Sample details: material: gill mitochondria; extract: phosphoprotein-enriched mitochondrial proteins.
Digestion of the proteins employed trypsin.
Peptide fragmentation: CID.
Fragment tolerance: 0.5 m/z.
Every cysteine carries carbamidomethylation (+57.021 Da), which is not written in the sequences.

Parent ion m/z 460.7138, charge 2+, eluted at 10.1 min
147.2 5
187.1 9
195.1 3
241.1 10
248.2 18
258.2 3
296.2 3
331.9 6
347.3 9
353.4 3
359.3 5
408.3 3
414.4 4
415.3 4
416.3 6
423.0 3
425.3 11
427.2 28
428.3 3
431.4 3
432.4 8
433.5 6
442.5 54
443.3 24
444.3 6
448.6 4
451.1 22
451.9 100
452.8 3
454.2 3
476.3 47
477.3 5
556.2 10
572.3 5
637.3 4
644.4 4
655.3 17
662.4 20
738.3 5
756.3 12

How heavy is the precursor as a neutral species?
Subtract 1.00728 from the m/z and multiply the result by 2: 919.413 Da.

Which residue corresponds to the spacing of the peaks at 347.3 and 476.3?
The peaks are 129.0 apart, matching glutamate (E) with residue mass 129.0.

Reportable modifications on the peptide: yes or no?
No reportable modification.

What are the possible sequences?
EEGEEVTK
Conf.: very high
Alternative assignments: n/a

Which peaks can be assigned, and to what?
451.9,parent-H2O^2
476.3,y4
427.2,b4-H2O
662.4,y6
248.2,y2
655.3,b6-H2O
756.3,b7-H2O
241.1,b2-H2O
556.2,b5-H2O
347.3,y3
477.3,y4 iso1
147.2,y1
644.4,y6-H2O
428.3,b4-H2O iso1

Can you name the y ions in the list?
y1, y2, y3, y4 and y6.

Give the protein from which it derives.
FERM domain-containing protein 8 (CGI_10013978, K1QL55), residues 348 to 355; number of other genes with the same peptide: 2.

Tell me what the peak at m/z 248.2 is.
m/z 248.2 represents y2, namely the last 2 residues (TK), charge 1+.

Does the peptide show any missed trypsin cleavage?
No.